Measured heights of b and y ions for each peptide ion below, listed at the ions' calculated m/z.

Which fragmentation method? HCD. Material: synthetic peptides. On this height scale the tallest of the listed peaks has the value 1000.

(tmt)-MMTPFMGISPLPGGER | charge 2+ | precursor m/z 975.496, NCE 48
175.119 [300] "y1"
304.162 [30] "y2"
361.211 [1000] "b1"
418.204 [20] "y4"
492.251 [480] "b2"
515.257 [240] "y5"
593.299 [320] "b3"
628.341 [30] "y6"
690.352 [10] "b4"
725.394 [100] "y7"
795.394 [20] "y15²⁺"
812.426 [60] "y8"
837.420 [130] "b5"
925.510 [10] "y9"
968.461 [30] "b6"
982.532 [40] "y10"
1025.482 [70] "b7"
1113.572 [20] "y11"
1138.566 [10] "b8"
1357.693 [50] "y13"

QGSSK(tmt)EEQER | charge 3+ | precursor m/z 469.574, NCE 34
175.119 [460] "y1"
186.087 [80] "b2"
304.162 [220] "y2"
432.220 [770] "y3"
524.285 [570] "y6²⁺"
561.263 [720] "y4"
567.801 [580] "y7²⁺"
611.317 [890] "y8²⁺"
616.801 [130] "b9²⁺"
639.828 [1000] "y9²⁺"
690.305 [890] "y5"

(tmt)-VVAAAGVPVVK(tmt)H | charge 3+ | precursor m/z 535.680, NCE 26
156.077 [250] "y1"
257.171 [30] "y2²⁺"
306.705 [100] "y3²⁺"
329.239 [30] "b1"
356.239 [20] "y4²⁺"
404.766 [1000] "y5²⁺"
428.307 [30] "b2"
454.300 [10] "y6²⁺"
499.344 [30] "b3"
513.335 [170] "y2"
570.381 [100] "b4"
612.403 [120] "y3"
641.418 [70] "b5"
698.440 [570] "b6"
711.471 [50] "y4"
725.482 [50] "b11²⁺"
797.508 [430] "b7"
808.524 [390] "y5"
993.629 [20] "b9"

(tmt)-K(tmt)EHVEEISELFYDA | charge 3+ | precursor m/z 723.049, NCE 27
205.082 [150] "y2"
368.145 [140] "y3"
427.268 [10] "b3²⁺"
476.803 [20] "b4²⁺"
515.214 [30] "y4"
541.324 [40] "b5²⁺"
605.845 [110] "b6²⁺"
662.387 [190] "b7²⁺"
705.903 [100] "b8²⁺"
770.425 [910] "b9²⁺"
826.967 [1000] "b10²⁺"
900.501 [330] "b11²⁺"
982.032 [30] "b12²⁺"

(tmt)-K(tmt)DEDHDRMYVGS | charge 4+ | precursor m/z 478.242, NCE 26
106.050 [240] "y1"
163.071 [200] "y2"
351.731 [50] "b2²⁺"
361.866 [30] "b5³⁺"
400.208 [20] "b6³⁺"
416.252 [60] "b3²⁺"
452.242 [150] "b7³⁺"
495.922 [130] "b8³⁺"
550.277 [980] "b9³⁺"
583.299 [930] "b10³⁺"
599.809 [40] "b6²⁺"
602.307 [1000] "b11³⁺"
824.911 [60] "b9²⁺"
827.372 [20] "y7"

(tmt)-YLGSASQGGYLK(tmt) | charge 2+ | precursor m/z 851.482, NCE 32
376.276 [1000] "y1"
393.234 [550] "b1"
489.360 [230] "y2"
506.318 [280] "b2"
563.339 [160] "b3"
650.371 [240] "b4"
652.423 [100] "y3"
709.445 [130] "y4"
721.408 [180] "b5"
766.466 [400] "y5"
808.440 [220] "b6"
894.525 [140] "y6"
936.499 [130] "b7"
981.557 [270] "y7"
993.520 [80] "b8"
1050.542 [130] "b9"
1052.594 [130] "y8"
1139.626 [130] "y9"
1196.647 [420] "y10"
1213.605 [190] "b10"
1309.731 [310] "y11"
1326.689 [200] "b11"

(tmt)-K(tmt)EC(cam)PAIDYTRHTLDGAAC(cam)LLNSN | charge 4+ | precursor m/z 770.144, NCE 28
133.061 [90] "y1"
220.093 [247] "y2"
334.136 [202] "y3"
447.220 [45] "y4"
636.855 [90] "b7²⁺"
682.040 [34] "b13³⁺"
720.382 [303] "b14³⁺"
739.389 [101] "b15³⁺"
763.068 [202] "b16³⁺"
786.747 [472] "b17³⁺"
840.091 [1000] "b18³⁺"
877.786 [674] "b19³⁺"
915.490 [292] "b11²⁺"
953.495 [191] "b21³⁺"
1179.617 [45] "b17²⁺"

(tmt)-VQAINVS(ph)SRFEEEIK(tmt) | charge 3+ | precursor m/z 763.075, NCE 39
329.239 [450] "b1"
376.276 [1000] "y1"
457.297 [320] "b2"
489.360 [290] "y2"
528.334 [360] "b3"
590.332 [50] "y7²⁺"
618.402 [160] "y3"
633.848 [140] "y8²⁺"
641.418 [250] "b4"
747.445 [180] "y4"
755.461 [170] "b5"
854.530 [30] "b6"
876.488 [110] "y5"
1023.556 [110] "y6"

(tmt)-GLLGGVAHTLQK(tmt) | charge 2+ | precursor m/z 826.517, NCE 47
287.192 [1000] "b1"
376.276 [560] "y1"
400.276 [870] "b2"
504.334 [240] "y2"
513.360 [380] "b3"
570.381 [420] "b4"
617.418 [170] "y3"
627.403 [960] "b5"
718.466 [150] "y4"
726.471 [660] "b6"
797.508 [500] "b7"
855.525 [90] "y5"
934.567 [90] "b8"